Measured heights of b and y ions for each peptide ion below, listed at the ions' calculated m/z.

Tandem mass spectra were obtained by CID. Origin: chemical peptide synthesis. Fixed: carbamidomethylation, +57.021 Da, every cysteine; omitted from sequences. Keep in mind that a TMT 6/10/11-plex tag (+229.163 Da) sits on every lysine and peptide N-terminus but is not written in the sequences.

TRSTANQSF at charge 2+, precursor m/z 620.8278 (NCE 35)
	253.12/8 y2+
	331.22/3 b1+
	373.72/2 b5++
	381.18/3 y3+
	430.74/32 b6++
	455.72/3 y8++
	487.32/9 b2+
	495.22/61 y4+
	538.29/100 b8++
	566.26/2 y5+
	574.35/7 b3+
	675.40/2 b4+
	746.44/7 b5+
	754.34/1 y7+
	860.48/14 b6+
	910.44/4 y8+
	988.54/13 b7+
	1075.57/3 b8+

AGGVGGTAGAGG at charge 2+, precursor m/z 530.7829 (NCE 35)
	204.10/7 y3+
	261.12/27 y4+
	301.21/13 b1+
	332.16/20 y5+
	358.23/13 b2+
	415.25/20 b3+
	433.20/33 y6+
	490.23/13 y7+
	514.32/100 b4+
	547.25/33 y8+
	571.34/13 b5+
	628.36/13 b6+
	646.32/7 y9+
	703.34/7 y10+
	729.41/33 b7+
	800.45/73 b8+
	857.47/40 b9+
	928.50/13 b10+

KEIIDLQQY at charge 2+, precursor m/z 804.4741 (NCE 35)
	310.14/3 y2+
	438.20/1 y3+
	471.82/9 b4++
	529.34/100 b5++
	551.28/2 y4+
	585.88/18 b6++
	587.43/4 b1+
	649.91/84 b7++
	713.94/67 b8++
	716.47/8 b2+
	829.55/7 b3+
	942.64/14 b4+
	1057.67/24 b5+
	1170.75/17 b6+
	1298.81/19 b7+

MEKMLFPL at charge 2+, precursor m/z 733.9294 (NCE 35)
	229.15/3 y2+
	376.22/3 y3+
	489.31/7 y4+
	490.25/4 b2+
	546.32/35 b5++
	620.35/100 y5+
	668.38/4 b7++
	977.61/2 y6+
	978.55/3 b4+
	1091.64/6 b5+
	1106.65/1 y7+
	1238.70/9 b6+

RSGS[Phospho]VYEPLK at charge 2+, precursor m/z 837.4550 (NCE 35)
	376.28/25 y1+
	386.27/11 b1+
	473.30/2 b2+
	489.36/1 y2+
	530.32/2 b3+
	544.75/2 b7++
	586.41/100 y3+
	593.28/1 b8++
	601.31/1 y8++
	644.82/4 y9++
	649.82/5 b9++
	697.32/10 b4+
	715.46/17 y4+
	796.39/10 b5+
	878.52/25 y5+
	959.45/16 b6+
	977.59/28 y6+
	1088.50/67 b7+
	1201.61/4 y8+
	1288.64/6 y9+
	1298.63/9 b9+

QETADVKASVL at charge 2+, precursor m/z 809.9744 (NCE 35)
	318.20/2 y3+
	358.23/14 b1+
	487.27/21 b2+
	516.32/1 y8++
	566.84/1 y9++
	588.32/12 b3+
	615.86/53 b7++
	631.36/1 y10++
	651.38/43 b8++
	659.36/8 b4+
	694.89/91 b9++
	744.43/97 b10++
	746.50/18 y5+
	774.38/100 b5+
	845.57/81 y6+
	873.45/12 b6+
	960.59/12 y7+
	1031.63/14 y8+
	1132.68/26 y9+
	1261.72/18 y10+
	1301.75/6 b8+
	1388.78/4 b9+

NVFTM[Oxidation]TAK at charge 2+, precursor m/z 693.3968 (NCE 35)
	344.21/67 b1+
	376.28/48 y1+
	398.73/1 y5++
	443.28/100 b2+
	447.31/35 y2+
	548.36/39 y3+
	590.35/74 b3+
	796.44/45 y5+
	838.43/14 b5+
	939.48/13 b6+
	943.51/69 y6+
	1010.52/23 b7+
	1042.58/24 y7+

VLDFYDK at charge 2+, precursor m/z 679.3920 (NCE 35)
	329.24/27 b1+
	376.28/4 y1+
	401.22/2 y4++
	442.32/17 b2+
	458.73/1 y5++
	491.30/2 y2+
	515.28/6 y6++
	557.35/100 b3+
	654.37/11 y3+
	704.42/7 b4+
	801.43/86 y4+
	916.46/22 y5+
	1029.55/43 y6+

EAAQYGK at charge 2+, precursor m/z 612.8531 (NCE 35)
	359.21/71 b1+
	376.28/22 y1+
	430.25/68 b2+
	433.30/70 y2+
	501.29/71 b3+
	596.36/100 y3+
	629.35/54 b4+
	724.42/54 y4+
	792.41/37 b5+
	795.46/71 y5+
	849.43/22 b6+
	866.49/96 y6+

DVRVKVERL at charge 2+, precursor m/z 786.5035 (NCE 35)
	288.20/2 y2+
	345.20/3 b1+
	528.85/2 b5++
	614.41/100 y8++
	642.91/3 b7++
	699.44/2 b4+
	720.96/20 b8++
	972.64/1 y6+
	1227.81/2 y8+
	1284.80/3 b7+